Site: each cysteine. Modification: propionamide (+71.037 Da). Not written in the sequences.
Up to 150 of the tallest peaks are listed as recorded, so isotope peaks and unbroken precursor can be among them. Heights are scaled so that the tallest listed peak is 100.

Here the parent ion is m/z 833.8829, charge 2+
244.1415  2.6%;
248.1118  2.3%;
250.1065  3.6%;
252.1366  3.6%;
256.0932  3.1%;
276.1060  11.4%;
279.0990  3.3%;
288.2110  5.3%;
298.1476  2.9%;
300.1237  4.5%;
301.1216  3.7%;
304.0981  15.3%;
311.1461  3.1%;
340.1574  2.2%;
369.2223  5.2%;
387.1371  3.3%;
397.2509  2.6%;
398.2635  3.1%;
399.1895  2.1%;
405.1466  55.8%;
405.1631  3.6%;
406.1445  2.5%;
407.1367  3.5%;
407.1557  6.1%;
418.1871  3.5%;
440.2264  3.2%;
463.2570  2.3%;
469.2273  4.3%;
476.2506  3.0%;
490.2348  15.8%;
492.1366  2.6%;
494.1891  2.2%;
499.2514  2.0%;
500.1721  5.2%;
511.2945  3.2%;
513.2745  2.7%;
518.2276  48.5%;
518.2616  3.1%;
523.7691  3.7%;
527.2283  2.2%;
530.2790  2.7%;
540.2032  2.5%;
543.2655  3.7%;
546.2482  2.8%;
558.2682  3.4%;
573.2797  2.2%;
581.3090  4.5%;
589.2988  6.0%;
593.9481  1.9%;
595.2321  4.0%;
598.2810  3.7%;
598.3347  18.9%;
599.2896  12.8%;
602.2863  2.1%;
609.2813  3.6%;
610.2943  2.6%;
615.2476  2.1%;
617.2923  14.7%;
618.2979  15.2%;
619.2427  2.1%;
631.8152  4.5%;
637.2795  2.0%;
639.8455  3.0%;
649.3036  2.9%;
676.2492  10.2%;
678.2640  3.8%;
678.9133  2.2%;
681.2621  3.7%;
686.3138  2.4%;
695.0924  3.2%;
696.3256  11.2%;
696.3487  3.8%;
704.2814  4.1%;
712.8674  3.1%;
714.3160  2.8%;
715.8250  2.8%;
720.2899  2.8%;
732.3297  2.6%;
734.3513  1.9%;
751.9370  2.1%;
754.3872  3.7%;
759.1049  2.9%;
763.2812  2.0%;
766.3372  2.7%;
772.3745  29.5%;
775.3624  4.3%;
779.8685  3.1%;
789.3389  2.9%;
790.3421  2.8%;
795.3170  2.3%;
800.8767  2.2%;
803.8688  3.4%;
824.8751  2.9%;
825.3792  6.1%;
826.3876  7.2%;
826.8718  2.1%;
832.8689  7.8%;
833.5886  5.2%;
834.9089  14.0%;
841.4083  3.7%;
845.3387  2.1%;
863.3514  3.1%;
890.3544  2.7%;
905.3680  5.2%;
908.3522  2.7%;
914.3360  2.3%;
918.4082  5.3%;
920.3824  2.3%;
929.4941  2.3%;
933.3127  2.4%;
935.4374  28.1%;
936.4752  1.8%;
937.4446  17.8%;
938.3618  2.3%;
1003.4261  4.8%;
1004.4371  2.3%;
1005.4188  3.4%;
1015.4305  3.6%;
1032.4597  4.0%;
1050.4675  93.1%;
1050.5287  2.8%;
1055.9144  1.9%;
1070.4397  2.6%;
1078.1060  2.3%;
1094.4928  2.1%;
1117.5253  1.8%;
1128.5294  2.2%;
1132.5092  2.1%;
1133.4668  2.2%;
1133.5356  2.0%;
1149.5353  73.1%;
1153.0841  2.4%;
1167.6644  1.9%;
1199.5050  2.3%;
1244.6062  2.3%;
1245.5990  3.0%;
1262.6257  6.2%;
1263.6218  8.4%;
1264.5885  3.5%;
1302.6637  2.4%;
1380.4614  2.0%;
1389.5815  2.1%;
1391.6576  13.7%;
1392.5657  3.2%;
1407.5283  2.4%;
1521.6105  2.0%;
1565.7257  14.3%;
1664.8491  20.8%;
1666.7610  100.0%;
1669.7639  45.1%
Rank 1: TCEIVDYCSNHLK, probability 99%
Formula: C70H111N19O24S2 | Calculated monoisotopic mass: 1665.7491 Da | Share of listed intensity explained: 59% | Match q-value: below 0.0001 | Source protein: Low-density lipoprotein receptor-related protein 1B (LRP1B, Q9NZR2) | Taxon: Homo sapiens | Observed mass: 1665.751 Da | Residues whose order the peaks leave open: L12-K13
Ions assigned: 276.1060 (b2); 279.0990 (int. DY); 304.0981 (int. CE); 387.1371 (b3-H2O); 397.2509 (y3); 405.1466 (b3); 490.2348 (a4); 511.2945 (y4); 518.2276 (b4); 581.3090 (y5-NH3); 589.2988 (a5); 598.3347 (y5); 599.2896 (b5-H2O); 617.2923 (b5); 631.8152 (y10^2); 696.3256 (y11^2); 704.2814 (b11^2); 714.3160 (b6-H2O); 732.3297 (b6); 772.3745 (y6); 824.8751 (precursor-H2O^2); 825.3792 (precursor-NH3^2); 918.4082 (y7-NH3); 935.4374 (y7); 1032.4597 (y8-H2O); 1050.4675 (y8); 1132.5092 (y9-NH3); 1149.5353 (y9); 1244.6062 (y10-H2O); 1245.5990 (y10-NH3); 1262.6257 (y10); 1263.6218 (y10 13C); 1389.5815 (b11-H2O); 1391.6576 (y11); 1565.7257 (y12); 1666.7610 (precursor)

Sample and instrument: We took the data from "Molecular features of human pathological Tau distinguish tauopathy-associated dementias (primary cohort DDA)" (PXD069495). Biological source: Homo sapiens. Experimental condition: material: cerebral cortex; clinical group: chronic traumatic encephalopathy; extract: sarkosyl-insoluble fraction. Protease used: trypsin. Instrument used: timsTOF Pro.